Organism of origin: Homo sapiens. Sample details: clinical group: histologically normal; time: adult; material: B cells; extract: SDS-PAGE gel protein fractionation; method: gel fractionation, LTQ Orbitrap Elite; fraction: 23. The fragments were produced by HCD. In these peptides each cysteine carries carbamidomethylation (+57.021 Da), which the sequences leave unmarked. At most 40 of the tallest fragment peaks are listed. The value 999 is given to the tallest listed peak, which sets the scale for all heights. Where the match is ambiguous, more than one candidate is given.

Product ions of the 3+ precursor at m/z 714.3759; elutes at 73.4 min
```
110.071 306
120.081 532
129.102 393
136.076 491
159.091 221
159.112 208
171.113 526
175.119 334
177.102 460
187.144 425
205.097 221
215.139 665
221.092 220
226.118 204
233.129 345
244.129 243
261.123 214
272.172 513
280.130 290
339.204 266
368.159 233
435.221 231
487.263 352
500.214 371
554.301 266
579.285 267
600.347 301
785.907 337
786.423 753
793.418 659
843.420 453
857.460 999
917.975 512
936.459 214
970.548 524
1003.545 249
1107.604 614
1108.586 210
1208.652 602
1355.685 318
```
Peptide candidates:
* LGVSVDSQFTHLAWINTPR: very strong, 99%
Modifications: none; Molecular formula: C97H149N27O28; Monoisotopic mass: 2140.1065 Da; Matched intensity: 56%; Bond coverage: 12 of 18
Peak identities:
y1	175.119
y2	272.172
y4	487.263
y5	600.347
y6	786.423
y7	857.460
y8	970.548
y9	1107.604
y9(2+)	554.301
y10	1208.652
y13(2+)	785.907
y14(2+)	843.420
b2	171.113
b13	1355.685
b4-H2O	339.204
internal-GVS-H2O	226.118
internal-GVS	244.129
imm H	110.071
imm F	120.081
imm W	159.091